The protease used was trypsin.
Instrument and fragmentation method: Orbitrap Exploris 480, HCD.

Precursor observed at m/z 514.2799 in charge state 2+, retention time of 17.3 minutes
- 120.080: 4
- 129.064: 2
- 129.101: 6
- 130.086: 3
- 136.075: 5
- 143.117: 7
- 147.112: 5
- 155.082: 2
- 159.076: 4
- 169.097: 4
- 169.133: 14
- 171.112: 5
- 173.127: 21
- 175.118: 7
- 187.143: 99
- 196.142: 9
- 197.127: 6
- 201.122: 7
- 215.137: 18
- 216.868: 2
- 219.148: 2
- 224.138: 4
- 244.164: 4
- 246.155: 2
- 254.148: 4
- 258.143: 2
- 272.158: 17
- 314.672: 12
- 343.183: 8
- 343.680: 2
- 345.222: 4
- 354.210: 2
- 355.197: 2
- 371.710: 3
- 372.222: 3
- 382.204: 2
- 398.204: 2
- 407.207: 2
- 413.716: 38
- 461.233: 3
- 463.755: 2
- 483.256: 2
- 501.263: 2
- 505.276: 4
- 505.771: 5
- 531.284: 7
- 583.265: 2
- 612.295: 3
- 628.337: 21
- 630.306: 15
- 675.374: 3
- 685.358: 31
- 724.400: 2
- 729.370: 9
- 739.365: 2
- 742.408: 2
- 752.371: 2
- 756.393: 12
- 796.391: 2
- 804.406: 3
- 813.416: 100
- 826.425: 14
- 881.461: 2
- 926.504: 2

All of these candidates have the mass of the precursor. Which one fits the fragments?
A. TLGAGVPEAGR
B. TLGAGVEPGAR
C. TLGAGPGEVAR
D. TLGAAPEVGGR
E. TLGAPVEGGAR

Selected: C, TLGAGPGEVAR. Counting the matched b and y ions gives 12 for A, 13 for B, 15 for C, 10 for D and 11 for E.

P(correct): 0.99
Labelled peaks:
129.064 int GA
143.117 int LG-CO
155.082 int GP
171.112 int LG
175.118 y1
187.143 a2
197.127 b2-H2O
215.137 b2
244.164 a3
246.155 y2
254.148 b3-H2O
272.158 b3
314.672 y6^2
343.183 y7^2
345.222 y3
382.204 b5-H2O
398.204 y9-H2O^2
407.207 y9^2
463.755 y10^2
505.276 parent-H2O^2
531.284 y5
628.337 y6
685.358 y7
739.365 y8-NH3
756.393 y8
796.391 y9-NH3
813.416 y9
926.504 y10